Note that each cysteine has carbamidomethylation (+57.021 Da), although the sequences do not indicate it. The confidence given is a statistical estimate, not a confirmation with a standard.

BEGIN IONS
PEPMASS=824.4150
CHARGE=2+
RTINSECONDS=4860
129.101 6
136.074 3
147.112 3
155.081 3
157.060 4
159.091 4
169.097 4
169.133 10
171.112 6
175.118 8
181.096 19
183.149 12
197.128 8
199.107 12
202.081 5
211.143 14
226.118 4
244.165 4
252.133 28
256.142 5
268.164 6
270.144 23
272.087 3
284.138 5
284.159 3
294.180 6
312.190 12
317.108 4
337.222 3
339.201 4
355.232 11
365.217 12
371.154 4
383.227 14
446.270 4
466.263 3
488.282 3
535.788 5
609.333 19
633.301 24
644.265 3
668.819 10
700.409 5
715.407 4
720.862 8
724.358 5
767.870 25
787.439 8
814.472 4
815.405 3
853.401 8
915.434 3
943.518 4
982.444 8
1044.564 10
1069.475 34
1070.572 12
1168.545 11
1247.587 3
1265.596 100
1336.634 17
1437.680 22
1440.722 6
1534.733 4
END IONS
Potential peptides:
1) IPTAPVSEEDYSLAR (firm, 99%)
PTMs: none
Elemental formula: C72H114N18O26
Mass error: +0.2 ppm
Protein match: Coiled-coil and C2 domain-containing protein 1B (CC2D1A, A0A671TME7)
Position in protein: 562-576
Protein's organism: Sparus aurata
Explained peaks:
136.07 imm(Y)
169.10 int. AP
169.13 int. PV-CO
171.11 int. PT-CO
175.12 y1
181.10 int. PT-H2O
183.15 a2
197.13 int. PV
199.11 int. PT
211.14 b2
252.13 int. PTA-H2O
268.16 int. APV
270.14 int. PTA
284.16 int. PVS
294.18 b3-H2O
312.19 b3
355.23 a4
365.22 b4-H2O
383.23 b4
446.27 y4
466.26 int. PTAPV
609.33 y5
633.30 y11^2+
668.82 y12^2+
724.36 y6
767.87 y14^2+
815.41 parent-H2O^2+
853.40 y7
982.44 y8
1069.48 y9
1168.55 y10
1247.59 y11-H2O
1265.60 y11
1336.63 y12
1437.68 y13
1534.73 y14
Probably mixed in: SSDPWASNSTPASDPWSSAAARPK [z=3] - y1 147.11, y2 244.17, b6 644.27, y7 700.41, y8 787.44, y10 1070.57, y14 1440.72

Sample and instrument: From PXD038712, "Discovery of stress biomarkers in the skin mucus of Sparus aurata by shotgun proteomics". The origin of the sample is Sparus aurata. Recorded for this sample: material: skin mucus; treatment: hypoxia. Digest: trypsin. What were the spectra measured on? Q Exactive.